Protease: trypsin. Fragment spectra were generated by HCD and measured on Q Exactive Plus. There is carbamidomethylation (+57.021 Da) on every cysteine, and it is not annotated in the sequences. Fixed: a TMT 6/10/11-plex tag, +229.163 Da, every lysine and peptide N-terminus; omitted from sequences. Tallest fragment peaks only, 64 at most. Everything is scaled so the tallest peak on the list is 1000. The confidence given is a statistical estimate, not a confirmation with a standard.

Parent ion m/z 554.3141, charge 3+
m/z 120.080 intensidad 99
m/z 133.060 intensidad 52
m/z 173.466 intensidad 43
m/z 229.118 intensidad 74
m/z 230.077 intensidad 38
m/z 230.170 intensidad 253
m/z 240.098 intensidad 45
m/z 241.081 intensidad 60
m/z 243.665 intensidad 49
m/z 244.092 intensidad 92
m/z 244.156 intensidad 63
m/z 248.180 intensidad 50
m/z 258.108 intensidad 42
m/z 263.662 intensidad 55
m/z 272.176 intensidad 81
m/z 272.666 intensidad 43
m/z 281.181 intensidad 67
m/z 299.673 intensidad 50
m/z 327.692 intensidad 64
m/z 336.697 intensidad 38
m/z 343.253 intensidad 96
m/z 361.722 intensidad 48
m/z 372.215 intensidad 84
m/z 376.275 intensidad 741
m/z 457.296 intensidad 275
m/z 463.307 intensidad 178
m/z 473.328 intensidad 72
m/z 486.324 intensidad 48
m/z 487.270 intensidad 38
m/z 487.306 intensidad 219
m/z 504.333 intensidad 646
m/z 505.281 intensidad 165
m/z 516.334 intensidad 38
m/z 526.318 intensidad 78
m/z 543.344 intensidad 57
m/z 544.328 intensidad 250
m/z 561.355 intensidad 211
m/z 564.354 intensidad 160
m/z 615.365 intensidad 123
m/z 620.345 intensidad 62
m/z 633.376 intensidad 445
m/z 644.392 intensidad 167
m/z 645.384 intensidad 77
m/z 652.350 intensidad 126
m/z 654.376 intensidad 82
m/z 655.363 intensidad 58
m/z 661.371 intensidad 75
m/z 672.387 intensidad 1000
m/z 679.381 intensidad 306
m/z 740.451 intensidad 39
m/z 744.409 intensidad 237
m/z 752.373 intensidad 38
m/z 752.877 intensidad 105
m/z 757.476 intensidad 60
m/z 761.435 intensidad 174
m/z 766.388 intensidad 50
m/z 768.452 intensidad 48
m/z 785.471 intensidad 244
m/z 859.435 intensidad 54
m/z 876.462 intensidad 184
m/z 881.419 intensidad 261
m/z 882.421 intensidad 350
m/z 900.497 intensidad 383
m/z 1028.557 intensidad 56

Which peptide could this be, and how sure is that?
LNSQLDQEQK
Match confidence: almost certain

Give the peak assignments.
  229.118 internal LD
  230.170 tag ion
  240.098 internal QE-H2O
  244.092 internal DQ
  244.156 y2-NH3^2
  258.108 internal QE
  343.253 b1
  372.215 y4-H2O^2
  376.275 y1
  457.296 b2
  486.324 y2-H2O
  487.306 y2-NH3
  504.333 y2
  516.334 a3
  526.318 b3-H2O
  544.328 b3
  615.365 y3-H2O
  633.376 y3
  644.392 a4
  654.376 b4-H2O
  655.363 b4-NH3
  672.387 b4
  744.409 y4-NH3
  757.476 a5
  761.435 y4
  785.471 b5
  859.435 y5-NH3
  876.462 y5
  900.497 b6
  1028.557 b7

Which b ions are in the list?
b1, b2, b3, b4, b5, b6 and b7.